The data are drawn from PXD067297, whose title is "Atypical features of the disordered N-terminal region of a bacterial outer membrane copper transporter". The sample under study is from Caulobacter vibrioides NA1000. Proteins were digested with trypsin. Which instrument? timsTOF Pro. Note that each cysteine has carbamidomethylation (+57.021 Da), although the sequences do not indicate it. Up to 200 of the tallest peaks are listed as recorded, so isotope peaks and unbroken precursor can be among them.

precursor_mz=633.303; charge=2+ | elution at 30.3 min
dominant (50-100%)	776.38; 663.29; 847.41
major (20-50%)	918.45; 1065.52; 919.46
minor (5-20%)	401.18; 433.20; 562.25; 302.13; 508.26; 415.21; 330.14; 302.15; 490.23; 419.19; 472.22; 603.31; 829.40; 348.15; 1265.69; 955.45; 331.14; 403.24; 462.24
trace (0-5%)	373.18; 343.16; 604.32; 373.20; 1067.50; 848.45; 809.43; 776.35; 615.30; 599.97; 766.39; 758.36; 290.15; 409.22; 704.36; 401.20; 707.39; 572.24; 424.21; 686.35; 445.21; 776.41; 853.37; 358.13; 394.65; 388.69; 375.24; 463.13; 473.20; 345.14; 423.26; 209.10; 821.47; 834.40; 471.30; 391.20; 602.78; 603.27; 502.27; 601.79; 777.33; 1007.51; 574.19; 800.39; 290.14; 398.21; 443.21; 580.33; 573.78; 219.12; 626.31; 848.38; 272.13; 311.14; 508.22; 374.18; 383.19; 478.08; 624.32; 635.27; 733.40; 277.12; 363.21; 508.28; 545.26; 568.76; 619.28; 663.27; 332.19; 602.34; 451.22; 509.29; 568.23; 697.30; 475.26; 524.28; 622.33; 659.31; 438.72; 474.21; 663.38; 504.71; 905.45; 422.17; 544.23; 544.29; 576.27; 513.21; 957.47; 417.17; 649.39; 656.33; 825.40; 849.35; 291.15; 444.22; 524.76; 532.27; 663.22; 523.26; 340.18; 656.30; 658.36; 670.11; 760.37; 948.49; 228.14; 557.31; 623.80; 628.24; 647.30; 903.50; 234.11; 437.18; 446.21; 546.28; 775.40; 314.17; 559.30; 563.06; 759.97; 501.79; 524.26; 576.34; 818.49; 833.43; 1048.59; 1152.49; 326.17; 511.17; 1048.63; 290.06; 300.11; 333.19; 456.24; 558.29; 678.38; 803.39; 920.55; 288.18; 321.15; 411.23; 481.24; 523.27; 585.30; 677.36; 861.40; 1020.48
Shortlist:
* EAFAALTEEER 99%
Mods: none; Chemical formula: C54H84N14O21; Monoisotopic mass: 1264.5935 Da; Intensity explained: 62%; Bonds covered: 7 of 10; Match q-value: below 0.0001; Source protein: MarR-family transcriptional regulator (CCNA_02474, A0A0H3C962); Stretches of unproven order: E1-A2, E9-R11
Peak annotations:
433.20,y3
562.25,y4
663.29,y5
776.38,y6
388.69,y6++
847.41,y7
424.21,y7++
918.45,y8
1065.52,y9
348.15,b3
419.19,b4
490.23,b5
603.31,b6
704.36,b7
544.23,y4-H2O
758.36,y6-H2O
829.40,y7-H2O
415.21,y7-H2O++
524.76,y9-NH3++
330.14,b3-H2O
401.18,b4-H2O
472.22,b5-H2O
585.30,b6-H2O
686.35,b7-H2O
391.20,a4
462.24,a5
290.15,internal AFA
403.24,internal FAAL
604.32,b6 isotope
919.46,y8 isotope